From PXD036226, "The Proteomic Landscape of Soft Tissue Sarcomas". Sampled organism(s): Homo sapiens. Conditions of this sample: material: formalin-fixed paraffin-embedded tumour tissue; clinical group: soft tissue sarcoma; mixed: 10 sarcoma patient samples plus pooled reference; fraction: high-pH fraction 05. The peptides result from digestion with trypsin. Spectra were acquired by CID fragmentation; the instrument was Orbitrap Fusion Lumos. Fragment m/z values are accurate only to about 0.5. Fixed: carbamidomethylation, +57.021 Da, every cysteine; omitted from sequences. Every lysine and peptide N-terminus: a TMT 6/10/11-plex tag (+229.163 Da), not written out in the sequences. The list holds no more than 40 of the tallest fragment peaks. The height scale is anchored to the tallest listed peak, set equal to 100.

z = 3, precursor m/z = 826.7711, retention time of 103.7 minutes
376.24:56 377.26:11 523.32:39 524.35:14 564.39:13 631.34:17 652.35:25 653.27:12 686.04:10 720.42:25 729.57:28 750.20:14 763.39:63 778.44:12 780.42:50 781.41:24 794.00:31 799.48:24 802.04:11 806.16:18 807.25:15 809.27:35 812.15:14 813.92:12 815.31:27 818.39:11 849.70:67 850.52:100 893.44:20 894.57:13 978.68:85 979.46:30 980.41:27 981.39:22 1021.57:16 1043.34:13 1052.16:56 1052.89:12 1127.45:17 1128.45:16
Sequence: TSNVFAMFDQSQIQEFK 99%
Precursor error: +10.0 ppm
Cleavages seen: 12 of 16
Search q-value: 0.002
Fragment assignments:
b15^2	978.68
b13^2	849.70
y4-17	763.39
b16^2	1052.16
y1	376.24
y4	780.42
y2	523.32
b11^2	729.57
y11^2	815.31
y3	652.35
b11-18^2	720.42
y4 M+1	781.41
y5	893.44
b8	1127.45
b4	631.34
y6	1021.57
y10^2	750.20
y2 M+1	524.35
b8^2	564.39
y5 M+1	894.57
b5	778.44
y3 M+1	653.27
y1 M+1	377.26
b10^2	686.04